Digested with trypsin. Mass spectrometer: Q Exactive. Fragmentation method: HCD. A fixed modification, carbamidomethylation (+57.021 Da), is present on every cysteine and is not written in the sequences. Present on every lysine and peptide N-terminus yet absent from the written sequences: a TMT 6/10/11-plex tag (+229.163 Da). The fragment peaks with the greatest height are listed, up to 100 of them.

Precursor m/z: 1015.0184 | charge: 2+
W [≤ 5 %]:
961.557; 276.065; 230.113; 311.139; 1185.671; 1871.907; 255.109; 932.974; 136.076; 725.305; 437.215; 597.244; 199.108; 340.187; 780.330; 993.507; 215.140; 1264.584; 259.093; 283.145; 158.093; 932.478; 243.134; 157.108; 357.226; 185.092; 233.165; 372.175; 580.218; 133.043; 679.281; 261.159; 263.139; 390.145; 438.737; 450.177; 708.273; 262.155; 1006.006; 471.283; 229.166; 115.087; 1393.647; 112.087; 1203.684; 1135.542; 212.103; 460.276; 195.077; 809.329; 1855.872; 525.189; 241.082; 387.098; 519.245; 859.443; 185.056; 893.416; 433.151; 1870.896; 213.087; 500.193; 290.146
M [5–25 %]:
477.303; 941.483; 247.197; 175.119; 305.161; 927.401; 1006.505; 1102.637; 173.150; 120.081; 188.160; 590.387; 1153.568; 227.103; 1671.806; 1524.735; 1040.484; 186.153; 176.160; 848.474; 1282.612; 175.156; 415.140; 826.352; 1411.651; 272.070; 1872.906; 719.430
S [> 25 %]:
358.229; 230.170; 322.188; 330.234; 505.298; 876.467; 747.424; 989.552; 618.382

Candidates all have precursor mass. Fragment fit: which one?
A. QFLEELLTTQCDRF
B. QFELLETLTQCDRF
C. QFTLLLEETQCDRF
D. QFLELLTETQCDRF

Option A: QFLEELLTTQCDRF.

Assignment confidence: very high
What each peak is:
358.229: b1
230.170: whole tag
322.188: y2
330.234: a1
505.298: b2
876.467: b5
747.424: b4
989.552: b6
618.382: b3
477.303: a2
305.161: y2-NH3
927.401: y7
1006.505: prec-NH3^2
1102.637: b7
120.081: immonium F
590.387: a3
1153.568: y9
1671.806: y13
1524.735: y12
1040.484: y8
848.474: a5
1282.612: y10
826.352: y6
1411.651: y11
719.430: a4
961.557: a6
276.065: CD internal
230.113: TQ internal
1185.671: b8-H2O
932.974: b13^2 M+1
725.305: y5
437.215: y3
597.244: y4
215.140: LT internal
259.093: EE internal
932.478: b13^2
243.134: LE internal
233.165: FL-CO internal
372.175: LEE internal
580.218: y4-NH3
133.043: immonium C(cam)
261.159: FL internal
390.145: TQC internal
708.273: y5-NH3
1006.006: prec-H2O^2
1393.647: y11-H2O
112.087: immonium R-NH3
1203.684: b8
212.103: TQ-H2O internal
809.329: y6-NH3
241.082: EE-H2O internal
519.245: FLEE internal
859.443: b5-NH3